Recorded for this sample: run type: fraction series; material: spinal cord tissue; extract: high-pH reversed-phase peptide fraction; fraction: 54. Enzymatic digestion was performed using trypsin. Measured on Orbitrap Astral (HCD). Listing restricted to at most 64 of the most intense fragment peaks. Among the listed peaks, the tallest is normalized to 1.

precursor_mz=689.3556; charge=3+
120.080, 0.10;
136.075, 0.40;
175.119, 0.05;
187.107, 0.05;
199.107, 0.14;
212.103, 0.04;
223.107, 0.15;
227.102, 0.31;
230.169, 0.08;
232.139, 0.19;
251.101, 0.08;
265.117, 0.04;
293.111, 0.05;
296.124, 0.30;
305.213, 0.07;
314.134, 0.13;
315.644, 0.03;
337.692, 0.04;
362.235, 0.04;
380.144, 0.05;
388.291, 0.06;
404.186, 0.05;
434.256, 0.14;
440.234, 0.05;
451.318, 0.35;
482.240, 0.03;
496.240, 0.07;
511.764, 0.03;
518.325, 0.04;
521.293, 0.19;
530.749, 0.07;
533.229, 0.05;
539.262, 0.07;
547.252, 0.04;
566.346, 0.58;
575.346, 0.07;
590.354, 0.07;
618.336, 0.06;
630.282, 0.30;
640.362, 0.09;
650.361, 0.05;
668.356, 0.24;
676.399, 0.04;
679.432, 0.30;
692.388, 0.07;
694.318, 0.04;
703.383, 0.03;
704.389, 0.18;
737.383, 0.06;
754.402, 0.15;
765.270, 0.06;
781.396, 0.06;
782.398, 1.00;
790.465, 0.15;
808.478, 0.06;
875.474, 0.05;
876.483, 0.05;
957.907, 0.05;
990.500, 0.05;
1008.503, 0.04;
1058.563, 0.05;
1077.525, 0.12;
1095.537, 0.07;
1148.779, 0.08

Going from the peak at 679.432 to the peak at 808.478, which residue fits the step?
The peaks are 129.046 apart, matching glutamate (E) with residue mass 129.043.

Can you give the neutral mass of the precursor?
Applying (m/z − 1.00728) × 3 yields 2065.045 Da.

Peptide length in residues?
12 residues long.

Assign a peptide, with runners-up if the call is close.
(tmtpro)-ESFNPESYELDK(tmtpro) [high]

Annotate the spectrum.
451.318 is y1, 566.346 is y2, 679.432 is y3, 808.478 is y4, 1058.563 is y6, 434.256 is b1, 521.293 is b2, 668.356 is b3, 782.398 is b4, 1008.503 is b6, 1095.537 is b7, 790.465 is y4-H2O, 990.500 is b6-H2O, 1077.525 is b7-H2O, 640.362 is a3, 754.402 is a4, 199.107 is int PE-CO, 212.103 is int NP, 223.107 is int SY-CO, 227.102 is int PE, 251.101 is int SY, 265.117 is int YE-CO, 293.111 is int YE, 296.124 is int PES-H2O, 314.134 is int PES, 380.144 is int ESY, 120.080 is F immonium, 136.075 is Y immonium, 305.213 is whole tag

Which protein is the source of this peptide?
Selenide, water dikinase 1 (SEPHS1, P49903), residues 5 to 16.